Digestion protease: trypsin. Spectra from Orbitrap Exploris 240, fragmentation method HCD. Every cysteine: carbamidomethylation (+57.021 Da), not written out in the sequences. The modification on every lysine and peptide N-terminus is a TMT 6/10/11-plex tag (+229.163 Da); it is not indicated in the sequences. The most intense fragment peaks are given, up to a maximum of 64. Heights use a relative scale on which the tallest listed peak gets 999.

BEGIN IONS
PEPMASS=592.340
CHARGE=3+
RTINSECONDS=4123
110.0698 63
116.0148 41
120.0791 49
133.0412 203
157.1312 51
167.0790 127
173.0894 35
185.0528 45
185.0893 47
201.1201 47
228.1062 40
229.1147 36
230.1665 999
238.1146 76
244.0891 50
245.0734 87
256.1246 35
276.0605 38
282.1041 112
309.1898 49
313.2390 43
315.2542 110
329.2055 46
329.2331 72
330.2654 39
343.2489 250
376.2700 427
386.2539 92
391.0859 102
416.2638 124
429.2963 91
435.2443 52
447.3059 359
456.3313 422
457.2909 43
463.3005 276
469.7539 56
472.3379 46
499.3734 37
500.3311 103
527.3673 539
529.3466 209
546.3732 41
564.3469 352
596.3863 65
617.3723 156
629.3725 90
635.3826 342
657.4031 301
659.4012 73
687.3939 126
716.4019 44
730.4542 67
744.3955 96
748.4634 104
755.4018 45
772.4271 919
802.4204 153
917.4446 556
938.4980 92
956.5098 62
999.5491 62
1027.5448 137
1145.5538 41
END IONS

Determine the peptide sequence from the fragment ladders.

The 3+ precursor ion, m/z 592.340, has neutral mass 1773.998 Da.

y series (read from the C-terminus; start 19.018, water plus a proton):
y1 376.2700: +357.2522 = K(+229.16)
y2 463.3005: +87.0305 = S
y3 564.3469: +101.0464 = T
y4 635.3826: +71.0357 = A
y5 748.4634: +113.0808 = L/I
Subtracting the last y ion from MH+: 1026.54 = a gap of unknown composition

b series, N-terminal residue first, counted from a proton (1.007):
b1 329.2331: +328.2258 = V with the terminal +229.16
b2 416.2638: +87.0307 = S
b3 529.3466: +113.0828 = L/I
b4 657.4031: +128.0565 = Q
b5 772.4271: +115.0240 = D
b7 956.5098: +184.0827 = a gap (could be P + S, in either order)
b8 1027.5448: +71.0350 = A

These steps get as far as VSLQD<184.0827>ALATSK, leaving the gaps open. L is written for L/I.

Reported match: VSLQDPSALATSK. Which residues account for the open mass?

PS accounts for the 184.0827 gap (calc. 184.085).
Peptide mass: 1774.024 Da (calculated).

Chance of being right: 0.99
Fragment annotation: whole tag (230.1665), internal PSA-H2O (238.1146), internal PSA (256.1246), y4-H2O++ (309.1898), b1 (329.2331), y1 (376.2700), b2 (416.2638), y2 (463.3005), b3 (529.3466), y3 (564.3469), y4-H2O (617.3723), y4 (635.3826), b4 (657.4031), y5-H2O (730.4542), y5 (748.4634), b5-NH3 (755.4018), b5 (772.4271), b7-H2O (938.4980), b7 (956.5098), a8 (999.5491), b8 (1027.5448)